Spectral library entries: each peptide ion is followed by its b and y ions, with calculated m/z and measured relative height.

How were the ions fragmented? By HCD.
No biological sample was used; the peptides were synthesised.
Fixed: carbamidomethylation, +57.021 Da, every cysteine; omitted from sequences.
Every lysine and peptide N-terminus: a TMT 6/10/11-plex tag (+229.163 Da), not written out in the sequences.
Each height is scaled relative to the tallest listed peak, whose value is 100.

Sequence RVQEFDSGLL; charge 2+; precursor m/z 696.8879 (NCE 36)
132.102 9 y1+
245.186 6 y2+
302.207 1 y3+
386.271 6 b1+
445.258 6 b5++
485.340 2 b2+
502.772 100 b6++
546.288 25 b7++
574.799 85 b8++
613.398 4 b3+
631.341 25 b9++
742.441 8 b4+
889.509 4 b5+
1004.536 30 b6+
1091.568 10 b7+
1148.590 59 b8+
1261.674 6 b9+

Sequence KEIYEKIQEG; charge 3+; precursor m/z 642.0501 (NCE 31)
294.218 14 b1++
333.140 14 y3+
358.739 100 b2++
415.281 86 b3++
496.813 38 b4++
561.334 45 b5++
604.840 10 y8++
739.963 48 b6++
796.505 48 b7++
803.482 34 y5+
860.534 24 b8++
932.525 21 y6+
1095.588 38 y7+
1208.672 17 y8+

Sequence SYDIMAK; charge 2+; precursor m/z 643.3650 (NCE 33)
317.202 29 b1+
376.276 33 y1+
447.313 29 y2+
480.266 12 b2+
578.353 32 y3+
595.292 100 b3+
691.437 55 y4+
708.377 22 b4+
806.464 13 y5+
839.417 16 b5+
910.454 9 b6+
969.528 9 y6+

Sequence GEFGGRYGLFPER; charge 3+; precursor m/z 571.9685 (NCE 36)
175.119 100 y1+
401.214 37 y3+
416.234 27 b2+
417.227 32 b6++
548.283 36 y4+
583.811 32 b9++
620.324 13 b4+
649.836 27 y11++
657.346 60 b10++
661.367 13 y5+
718.388 34 y6+
770.393 55 b12++
881.452 29 y7+

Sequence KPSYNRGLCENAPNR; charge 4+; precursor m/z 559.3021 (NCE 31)
175.119 24 y1+
193.611 2 y3++
229.130 2 y4++
294.218 75 b1++
386.215 12 y3+
386.260 4 b3++
402.245 11 b6+++
430.688 3 y7++
457.252 8 y4+
458.947 3 b8+++
467.792 3 b4++
512.290 5 b9+++
524.813 5 b5++
549.927 5 y14+++
555.305 99 b10+++
571.295 16 y5+
587.428 6 b1+
593.319 27 b11+++
616.998 43 b12+++
649.349 3 b13+++
650.812 2 y11++
687.363 34 b14+++
700.337 9 y6+
732.344 4 y12++
775.860 4 y13++
824.386 100 y14++
832.453 2 b10++
860.368 8 y7+
889.475 9 b11++
924.993 11 b12++
1030.474 9 y9+

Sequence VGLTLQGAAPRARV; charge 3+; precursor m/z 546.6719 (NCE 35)
299.693 11 y5++
329.239 22 b1+
345.224 6 y3+
386.260 11 b2+
399.241 6 y8++
463.270 11 y9++
499.344 44 b3+
519.812 6 y10++
570.336 11 y11++
598.378 6 y5+
600.392 100 b4+
655.389 50 y13++
669.415 6 y6+
682.914 6 b12++
713.476 39 b5+
740.453 22 y7+
797.474 11 y8+
841.534 6 b6+
898.556 6 b7+

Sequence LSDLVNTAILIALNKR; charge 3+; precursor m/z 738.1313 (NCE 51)
175.119 18 y1+
343.254 14 b1+
430.286 7 b2+
532.377 3 y2+
545.313 100 b3+
585.400 1 y8++
646.420 2 y3+
658.397 59 b4+
757.466 32 b5+
759.504 4 y4+
830.541 7 y5+
871.509 13 b6+
943.625 5 y6+
972.556 5 b7+
1043.593 4 b8+
1056.709 4 y7+
1169.793 2 y8+
1240.830 1 y9+
1341.878 1 y10+